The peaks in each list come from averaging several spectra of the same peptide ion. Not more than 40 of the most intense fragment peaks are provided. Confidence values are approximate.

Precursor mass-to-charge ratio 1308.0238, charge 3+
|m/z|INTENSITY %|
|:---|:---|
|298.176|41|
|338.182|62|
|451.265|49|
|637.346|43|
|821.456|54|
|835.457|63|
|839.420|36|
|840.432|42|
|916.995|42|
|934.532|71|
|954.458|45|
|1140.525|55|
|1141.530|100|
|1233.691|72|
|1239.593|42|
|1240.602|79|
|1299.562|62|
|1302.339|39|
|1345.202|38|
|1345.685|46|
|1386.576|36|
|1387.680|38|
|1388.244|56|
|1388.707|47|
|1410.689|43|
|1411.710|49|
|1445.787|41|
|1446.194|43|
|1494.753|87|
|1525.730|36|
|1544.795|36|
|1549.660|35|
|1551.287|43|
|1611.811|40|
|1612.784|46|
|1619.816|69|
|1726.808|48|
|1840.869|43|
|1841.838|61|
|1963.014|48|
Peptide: VAVTELAHIVDETLAANNLDRSQLDWLVPHQANLR - about even
Peaks accounted for:
y7: 835.457
y10: 1233.691
y15²⁺: 916.995
y24²⁺: 1387.680
y27²⁺: 1551.287
y28²⁺: 1619.816
b8: 821.456
b9: 934.532
b25²⁺: 1345.202
b27²⁺: 1494.753
b15-H2O: 1544.795
p-NH3³⁺: 1302.339
b25²⁺ iso1: 1345.685

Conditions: Biological source: Escherichia coli. Fragmentation by HCD.